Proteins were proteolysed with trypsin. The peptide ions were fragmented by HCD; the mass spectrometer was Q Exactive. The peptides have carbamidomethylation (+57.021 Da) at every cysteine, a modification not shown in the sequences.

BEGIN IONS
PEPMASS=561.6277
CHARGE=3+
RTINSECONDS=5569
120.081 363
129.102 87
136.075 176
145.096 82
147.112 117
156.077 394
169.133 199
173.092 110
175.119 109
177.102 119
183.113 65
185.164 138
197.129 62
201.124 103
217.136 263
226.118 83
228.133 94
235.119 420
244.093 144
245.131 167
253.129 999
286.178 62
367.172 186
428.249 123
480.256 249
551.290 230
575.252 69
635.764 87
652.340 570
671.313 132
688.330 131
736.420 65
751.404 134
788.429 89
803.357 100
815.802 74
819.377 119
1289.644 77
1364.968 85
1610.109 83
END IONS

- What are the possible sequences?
  LMNESLMLVTALNPH
Confidence in the match: 99%

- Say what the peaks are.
  TA-CO internal (145.10), y1 (156.08), TA internal (173.09), SL-H2O internal (183.11), SL internal (201.12), a2 (217.14), LN internal (228.13), y2-H2O (235.12), NE internal (244.09), b2 (245.13), y2 (253.13), TAL internal (286.18), y3 (367.17), y4 (480.26), y5 (551.29), b5 (575.25), y6 (652.34), b6-NH3 (671.31), b6 (688.33), y7 (751.40), b7 (819.38)

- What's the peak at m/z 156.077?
  You are looking at y1 at m/z 156.077, which corresponds to the last residue (H), charge 1+.